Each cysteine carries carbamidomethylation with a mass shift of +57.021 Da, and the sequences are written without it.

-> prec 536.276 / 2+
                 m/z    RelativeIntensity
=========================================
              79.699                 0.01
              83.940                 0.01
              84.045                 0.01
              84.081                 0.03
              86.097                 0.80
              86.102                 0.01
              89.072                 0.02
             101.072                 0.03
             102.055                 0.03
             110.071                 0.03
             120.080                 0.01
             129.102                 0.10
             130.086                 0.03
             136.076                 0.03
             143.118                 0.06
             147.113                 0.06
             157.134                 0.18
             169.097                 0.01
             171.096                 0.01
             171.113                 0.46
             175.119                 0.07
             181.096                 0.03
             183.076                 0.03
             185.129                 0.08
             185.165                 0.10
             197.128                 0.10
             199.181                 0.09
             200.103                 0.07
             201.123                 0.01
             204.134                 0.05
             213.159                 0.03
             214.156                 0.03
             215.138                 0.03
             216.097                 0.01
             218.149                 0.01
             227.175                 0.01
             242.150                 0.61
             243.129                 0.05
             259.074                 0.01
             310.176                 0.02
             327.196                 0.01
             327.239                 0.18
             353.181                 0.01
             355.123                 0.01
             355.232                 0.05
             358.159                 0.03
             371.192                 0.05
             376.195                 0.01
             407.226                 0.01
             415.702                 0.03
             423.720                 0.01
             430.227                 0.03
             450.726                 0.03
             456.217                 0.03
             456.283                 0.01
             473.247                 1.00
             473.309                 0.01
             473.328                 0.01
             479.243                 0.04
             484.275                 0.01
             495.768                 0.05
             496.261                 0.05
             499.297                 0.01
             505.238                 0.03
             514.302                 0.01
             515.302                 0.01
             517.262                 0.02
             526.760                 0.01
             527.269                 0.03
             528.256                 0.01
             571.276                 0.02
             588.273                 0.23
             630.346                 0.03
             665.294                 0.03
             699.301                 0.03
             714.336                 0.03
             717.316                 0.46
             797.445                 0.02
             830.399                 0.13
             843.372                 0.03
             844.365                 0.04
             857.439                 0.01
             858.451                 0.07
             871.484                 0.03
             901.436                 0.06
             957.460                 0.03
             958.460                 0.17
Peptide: LGAIEDPSNR
Estimated confidence: firm
Lower-ranked matches: n/a
Monoisotopic mass: 1070.5356 Da; Intensity explained: 73%; Cleavages seen: 8 of 9; From protein: Heat shock protein 83 (PSYICH_LOCUS3744, A0A9P0CMD7); Protein positions: 491-500; Taxon: Psylliodes chrysocephalus; Measured neutral mass: 1070.537 Da; Order taken from the database: S8-N9
Peak identities: Imm-E-H2O at 84.045 | Imm-L/I at 86.097 | Imm-E at 102.055 | a2 at 143.118 | internal-AI-CO at 157.134 | b2 at 171.113 | y1 at 175.119 | internal-AI at 185.129 | a3 at 214.156 | b3 at 242.150 | a4 at 327.239 | b4 at 355.232 | internal-IED at 358.159 | internal-GAIE at 371.192 | y3 at 376.195 | y7++ at 415.702 | y4-NH3 at 456.217 | a5 at 456.283 | y4 at 473.247 | b5 at 484.275 | parent-H2O++ at 527.269 | y5 at 588.273 | y6-H2O at 699.301 | y6 at 717.316 | y7 at 830.399 | y8 at 901.436 | y9 at 958.460
Another precursor seems to contribute: AQAGIISPEGK [z=2] - y1 at 147.113 | b2 at 200.103 | y2 at 204.134 | y4 at 430.227 | y5 at 517.262 | y6 at 630.346 | y9 at 871.484

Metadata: Source species: Psylliodes chrysocephalus. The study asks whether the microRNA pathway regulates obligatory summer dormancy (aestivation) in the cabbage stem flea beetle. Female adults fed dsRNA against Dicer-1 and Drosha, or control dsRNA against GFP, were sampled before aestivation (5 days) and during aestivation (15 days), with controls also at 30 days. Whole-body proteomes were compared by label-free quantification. Sample conditions: material: whole body, adult females (pool of 4). Peptides were generated by digestion with trypsin. How were the spectra acquired? On Q Exactive, using HCD.